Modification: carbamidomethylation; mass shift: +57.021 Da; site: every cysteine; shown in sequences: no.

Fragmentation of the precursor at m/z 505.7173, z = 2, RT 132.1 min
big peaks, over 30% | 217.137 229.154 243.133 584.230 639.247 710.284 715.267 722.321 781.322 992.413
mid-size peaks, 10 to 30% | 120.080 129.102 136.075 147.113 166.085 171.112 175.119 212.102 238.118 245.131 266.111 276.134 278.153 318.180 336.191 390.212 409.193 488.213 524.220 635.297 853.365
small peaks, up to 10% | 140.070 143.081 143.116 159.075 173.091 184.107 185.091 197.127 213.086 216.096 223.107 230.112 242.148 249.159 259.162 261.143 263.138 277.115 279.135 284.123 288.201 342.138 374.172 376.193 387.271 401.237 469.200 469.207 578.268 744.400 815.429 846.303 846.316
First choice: QTAADDMMK
Estimated confidence: almost certain
Modified residues: none
Chemical formula: C39H67N11O16S2
Theoretical neutral mass: 1009.4209 Da
Matched intensity: 35%
Observed mass: 1009.420 Da
Residues whose order the peaks leave open: Q1-T2
Explained peaks: y1 147.113 | y2 278.153 | y3 409.193 | y4 524.220 | y5 639.247 | y6 710.284 | y7 781.322 | b2 230.112 | y1-H2O 129.102 | b2-H2O 212.102 | b2-NH3 213.086 | b3-NH3 284.123 | b5-H2O 469.207 | b6-H2O 584.230 | b7-H2O 715.267 | b8-H2O 846.316

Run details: Biological source: Schaalia odontolytica. The study asks how association with the ultrasmall epibiont Saccharibacteria (TM7) changes its host bacterium Schaalia odontolytica XH001 and its ability to induce periodontal inflammation. Cell wall proteomes of XH001 cultures with and without the TM7 epibiont (5 biological replicates each) were compared by nanoLC-MS/MS. The sample: material: cell wall; medium: brain heart infusion (BHI) broth; time: 24 h growth; extract: mutanolysin-released cell wall proteins. The proteins underwent trypsin digestion. The data come from Orbitrap Fusion.